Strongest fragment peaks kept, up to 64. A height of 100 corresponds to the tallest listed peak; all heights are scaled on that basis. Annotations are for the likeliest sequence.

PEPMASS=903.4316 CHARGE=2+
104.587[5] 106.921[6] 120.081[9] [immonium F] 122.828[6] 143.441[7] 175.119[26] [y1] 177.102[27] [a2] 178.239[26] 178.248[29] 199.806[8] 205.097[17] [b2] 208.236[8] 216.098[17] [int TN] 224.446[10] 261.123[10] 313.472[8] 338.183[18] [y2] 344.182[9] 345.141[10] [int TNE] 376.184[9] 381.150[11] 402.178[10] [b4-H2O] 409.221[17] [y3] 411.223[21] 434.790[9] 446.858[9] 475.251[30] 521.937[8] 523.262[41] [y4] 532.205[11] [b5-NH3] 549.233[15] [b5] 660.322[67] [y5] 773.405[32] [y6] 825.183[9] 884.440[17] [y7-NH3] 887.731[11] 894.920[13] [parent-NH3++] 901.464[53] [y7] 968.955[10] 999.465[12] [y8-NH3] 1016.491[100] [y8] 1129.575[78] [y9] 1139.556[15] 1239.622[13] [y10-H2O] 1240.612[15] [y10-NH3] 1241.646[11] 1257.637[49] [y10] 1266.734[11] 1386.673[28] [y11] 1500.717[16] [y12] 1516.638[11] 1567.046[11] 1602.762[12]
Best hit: GFTNEQIDQIHNAYR
How sure: 99%
Mods: none
Molecular formula: C78H116N24O26
Theoretical neutral mass: 1804.8493 Da
Share of listed intensity explained: 68%
Bond coverage: 13 of 14
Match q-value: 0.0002
Residues the ladder does not order: G1-F2

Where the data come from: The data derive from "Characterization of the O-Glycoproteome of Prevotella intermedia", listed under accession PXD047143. Organism of origin: Prevotella intermedia ATCC 25611 = DSM 20706. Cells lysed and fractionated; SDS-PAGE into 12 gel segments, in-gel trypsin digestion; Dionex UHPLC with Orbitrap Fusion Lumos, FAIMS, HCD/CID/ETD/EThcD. Conditions of this sample: strain: ATCC 25611. Digestion was done with trypsin. Fragmentation: HCD; instrument: Orbitrap Fusion Lumos.